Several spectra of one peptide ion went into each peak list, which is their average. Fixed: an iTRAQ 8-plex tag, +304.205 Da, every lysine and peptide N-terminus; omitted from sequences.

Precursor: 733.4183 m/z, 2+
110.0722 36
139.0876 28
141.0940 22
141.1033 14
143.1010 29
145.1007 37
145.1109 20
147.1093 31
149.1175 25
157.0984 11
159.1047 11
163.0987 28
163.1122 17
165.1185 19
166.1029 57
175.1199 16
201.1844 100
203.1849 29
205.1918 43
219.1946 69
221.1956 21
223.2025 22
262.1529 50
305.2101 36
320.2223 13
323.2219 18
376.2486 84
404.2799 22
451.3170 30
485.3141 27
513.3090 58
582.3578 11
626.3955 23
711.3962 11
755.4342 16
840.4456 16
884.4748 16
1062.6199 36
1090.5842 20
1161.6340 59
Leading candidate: AHIEEMK
Reliability: almost certain, 99%
Elemental formula: C50[13C]14H108N16[15N]2O18S; Calculated mass: 1464.8220 Da; Intensity explained: 31%; Bond coverage: 6 of 6; Protein match: 6-phospho-beta-glucosidase BglA (bglA, Q46829); Position in protein: 403-409; Species: Escherichia coli; Order not shown by the fragments: none
Assigned peaks:
Imm-H	110.0722
cleaved tag	305.2101
b1	376.2486
y1	451.3170
a2	485.3141
b2	513.3090
y2	582.3578
b3	626.3955
y3	711.3962
b4	755.4342
y4	840.4456
b5	884.4748
y6	1090.5842

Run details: The sample was prepared from Escherichia coli. Precursor fragmentation: HCD.